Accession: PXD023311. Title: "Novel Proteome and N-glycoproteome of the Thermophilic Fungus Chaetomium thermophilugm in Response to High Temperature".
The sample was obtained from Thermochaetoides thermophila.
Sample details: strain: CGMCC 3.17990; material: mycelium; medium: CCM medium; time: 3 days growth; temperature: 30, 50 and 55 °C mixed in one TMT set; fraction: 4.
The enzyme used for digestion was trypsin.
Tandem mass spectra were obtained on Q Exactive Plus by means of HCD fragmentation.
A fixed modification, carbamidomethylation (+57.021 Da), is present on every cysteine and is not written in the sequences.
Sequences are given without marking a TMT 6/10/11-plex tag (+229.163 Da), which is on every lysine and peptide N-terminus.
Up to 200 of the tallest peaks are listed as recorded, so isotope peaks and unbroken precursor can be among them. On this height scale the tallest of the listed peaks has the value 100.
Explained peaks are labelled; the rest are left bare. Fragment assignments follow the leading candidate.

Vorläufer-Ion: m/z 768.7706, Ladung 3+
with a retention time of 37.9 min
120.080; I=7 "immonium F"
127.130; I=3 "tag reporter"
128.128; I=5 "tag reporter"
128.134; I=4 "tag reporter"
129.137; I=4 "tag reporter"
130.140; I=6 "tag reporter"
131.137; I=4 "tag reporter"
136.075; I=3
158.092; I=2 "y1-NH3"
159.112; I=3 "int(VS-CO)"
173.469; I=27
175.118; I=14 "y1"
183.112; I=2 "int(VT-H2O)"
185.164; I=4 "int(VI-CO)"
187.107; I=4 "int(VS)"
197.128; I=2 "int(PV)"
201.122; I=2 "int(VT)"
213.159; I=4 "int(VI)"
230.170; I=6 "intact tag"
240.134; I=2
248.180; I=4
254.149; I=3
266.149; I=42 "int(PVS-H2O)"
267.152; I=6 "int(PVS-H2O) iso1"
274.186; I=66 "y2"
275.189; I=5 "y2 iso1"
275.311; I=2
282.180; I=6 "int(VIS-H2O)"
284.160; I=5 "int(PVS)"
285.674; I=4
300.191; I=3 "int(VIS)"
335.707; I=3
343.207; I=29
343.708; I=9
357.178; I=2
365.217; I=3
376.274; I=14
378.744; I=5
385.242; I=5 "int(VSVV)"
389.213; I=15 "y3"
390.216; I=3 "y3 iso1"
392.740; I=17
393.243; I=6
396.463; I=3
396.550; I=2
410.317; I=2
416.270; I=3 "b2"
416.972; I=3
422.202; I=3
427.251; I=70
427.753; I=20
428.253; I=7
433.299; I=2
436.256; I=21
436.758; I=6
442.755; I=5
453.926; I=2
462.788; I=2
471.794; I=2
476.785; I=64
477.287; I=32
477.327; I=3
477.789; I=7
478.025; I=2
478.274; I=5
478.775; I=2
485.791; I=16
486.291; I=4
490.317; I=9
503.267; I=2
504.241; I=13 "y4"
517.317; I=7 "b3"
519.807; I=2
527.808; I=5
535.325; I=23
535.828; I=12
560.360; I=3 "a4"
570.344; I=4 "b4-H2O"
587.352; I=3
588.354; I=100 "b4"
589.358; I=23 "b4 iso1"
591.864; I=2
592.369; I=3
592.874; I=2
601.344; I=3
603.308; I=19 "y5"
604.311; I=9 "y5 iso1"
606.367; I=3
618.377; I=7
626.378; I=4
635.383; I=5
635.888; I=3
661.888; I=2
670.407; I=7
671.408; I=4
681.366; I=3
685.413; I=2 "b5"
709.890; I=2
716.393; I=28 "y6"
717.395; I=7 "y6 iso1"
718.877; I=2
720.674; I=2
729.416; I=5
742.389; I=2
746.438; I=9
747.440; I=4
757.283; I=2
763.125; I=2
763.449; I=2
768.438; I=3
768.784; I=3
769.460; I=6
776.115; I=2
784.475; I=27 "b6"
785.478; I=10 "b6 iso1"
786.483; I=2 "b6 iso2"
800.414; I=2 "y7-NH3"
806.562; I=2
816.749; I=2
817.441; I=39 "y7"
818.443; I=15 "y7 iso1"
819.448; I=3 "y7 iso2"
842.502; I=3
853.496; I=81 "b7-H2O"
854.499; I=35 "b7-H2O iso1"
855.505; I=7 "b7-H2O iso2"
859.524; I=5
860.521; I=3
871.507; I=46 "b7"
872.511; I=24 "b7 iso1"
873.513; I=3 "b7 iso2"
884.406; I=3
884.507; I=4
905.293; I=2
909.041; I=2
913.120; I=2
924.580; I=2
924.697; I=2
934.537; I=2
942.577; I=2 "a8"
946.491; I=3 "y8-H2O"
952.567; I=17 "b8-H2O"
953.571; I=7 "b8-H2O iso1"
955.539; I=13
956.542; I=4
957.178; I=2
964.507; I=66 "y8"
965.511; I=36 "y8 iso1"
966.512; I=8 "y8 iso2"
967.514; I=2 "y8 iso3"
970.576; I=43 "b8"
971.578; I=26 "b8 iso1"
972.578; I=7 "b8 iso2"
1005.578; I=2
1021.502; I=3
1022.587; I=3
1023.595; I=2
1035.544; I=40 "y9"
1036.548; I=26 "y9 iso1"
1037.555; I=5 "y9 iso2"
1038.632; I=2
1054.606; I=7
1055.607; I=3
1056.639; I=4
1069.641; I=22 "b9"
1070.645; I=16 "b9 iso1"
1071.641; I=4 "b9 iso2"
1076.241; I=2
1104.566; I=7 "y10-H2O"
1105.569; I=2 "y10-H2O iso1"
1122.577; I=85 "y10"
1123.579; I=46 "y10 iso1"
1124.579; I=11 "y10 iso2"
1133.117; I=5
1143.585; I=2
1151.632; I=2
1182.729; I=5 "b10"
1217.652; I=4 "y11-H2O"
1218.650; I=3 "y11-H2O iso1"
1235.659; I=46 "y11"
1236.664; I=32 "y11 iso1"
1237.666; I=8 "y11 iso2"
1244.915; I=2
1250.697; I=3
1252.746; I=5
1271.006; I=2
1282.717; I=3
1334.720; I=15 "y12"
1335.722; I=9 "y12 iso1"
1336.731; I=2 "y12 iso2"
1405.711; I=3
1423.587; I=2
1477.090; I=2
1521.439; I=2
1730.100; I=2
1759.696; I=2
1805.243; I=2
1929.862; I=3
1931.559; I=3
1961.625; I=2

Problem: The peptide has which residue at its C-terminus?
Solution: Arginine (R).

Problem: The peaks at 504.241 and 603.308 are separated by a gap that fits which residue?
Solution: The spacing comes out at 99.067. That corresponds to valine (V), residue mass 99.068.

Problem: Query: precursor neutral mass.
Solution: A neutral mass of 2303.290 Da follows from (m/z − 1.00728) × 3.

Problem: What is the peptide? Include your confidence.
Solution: SVTAPVSVVISAFTLVDDVR
Posterior probability: 0.99

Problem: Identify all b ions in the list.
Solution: b2, b3, b4, b5, b6, b7, b8, b9 and b10.